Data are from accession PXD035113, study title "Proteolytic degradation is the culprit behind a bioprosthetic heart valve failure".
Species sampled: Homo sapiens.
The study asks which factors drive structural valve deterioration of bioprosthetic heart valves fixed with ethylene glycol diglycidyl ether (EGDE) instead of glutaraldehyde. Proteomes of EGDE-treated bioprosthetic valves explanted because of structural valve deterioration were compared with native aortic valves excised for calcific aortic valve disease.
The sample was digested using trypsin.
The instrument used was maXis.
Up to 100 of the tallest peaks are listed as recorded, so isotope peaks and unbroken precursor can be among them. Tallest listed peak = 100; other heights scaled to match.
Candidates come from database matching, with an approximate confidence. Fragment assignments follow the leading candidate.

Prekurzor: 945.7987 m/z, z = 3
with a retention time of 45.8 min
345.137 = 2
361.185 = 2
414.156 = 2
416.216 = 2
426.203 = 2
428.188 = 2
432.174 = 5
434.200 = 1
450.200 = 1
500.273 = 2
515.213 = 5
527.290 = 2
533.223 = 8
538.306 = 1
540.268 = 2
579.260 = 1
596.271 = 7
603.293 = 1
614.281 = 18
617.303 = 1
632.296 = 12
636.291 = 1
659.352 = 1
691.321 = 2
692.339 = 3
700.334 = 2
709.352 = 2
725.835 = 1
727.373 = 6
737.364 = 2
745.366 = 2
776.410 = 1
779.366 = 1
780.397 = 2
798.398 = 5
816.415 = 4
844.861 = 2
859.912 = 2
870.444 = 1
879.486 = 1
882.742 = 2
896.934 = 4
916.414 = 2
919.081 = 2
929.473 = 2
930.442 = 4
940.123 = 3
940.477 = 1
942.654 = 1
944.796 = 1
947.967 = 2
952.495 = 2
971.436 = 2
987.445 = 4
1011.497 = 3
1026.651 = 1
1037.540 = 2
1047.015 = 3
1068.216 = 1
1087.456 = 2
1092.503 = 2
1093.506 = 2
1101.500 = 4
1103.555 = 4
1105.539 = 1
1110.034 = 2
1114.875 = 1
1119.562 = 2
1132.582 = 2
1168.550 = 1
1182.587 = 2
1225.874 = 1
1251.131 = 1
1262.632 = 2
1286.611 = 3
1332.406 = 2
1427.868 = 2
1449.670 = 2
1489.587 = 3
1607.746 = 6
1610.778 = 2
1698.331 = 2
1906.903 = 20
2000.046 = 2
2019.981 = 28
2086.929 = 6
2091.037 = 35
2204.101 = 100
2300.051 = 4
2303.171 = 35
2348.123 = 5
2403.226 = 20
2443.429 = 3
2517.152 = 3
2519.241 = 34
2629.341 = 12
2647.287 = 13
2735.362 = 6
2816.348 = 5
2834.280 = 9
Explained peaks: [(361.185, "y2 +E(cam)R"), (916.414, "y7"), (987.445, "y8 +A"), (1286.611, "y10 +WI"), (1449.670, "y11 +Y"), (1607.746, "y13 +SA"), (1906.903, "y16 +DAL"), (2019.981, "y17 +L"), (2091.037, "y18 +A"), (2204.101, "y19 +I"), (2303.171, "y20 +V"), (2519.241, "y22 +DT"), (2647.287, "y23 +Q"), (432.174, "b4"), (533.223, "b5 +T"), (632.296, "b6 +V"), (745.366, "b7 +I"), (816.415, "b8 +A"), (450.200, "y7-NH3²⁺"), (1251.131, "y22-H2O²⁺"), (2629.341, "y23-H2O"), (414.156, "b4-H2O"), (515.213, "b5-H2O"), (614.281, "b6-H2O"), (727.373, "b7-H2O"), (798.398, "b8-H2O"), (940.123, "precursor-NH3³⁺")]
Assignment: STQDTVIALDALSAYWIASHTTEE(cam)R 0.50; STQDTVIALDALSAYWIASH(cam)TTEER 0.15; STQDTVIALDALSAYWIASHTTE(cam)ER 0.05
Localization is not certain.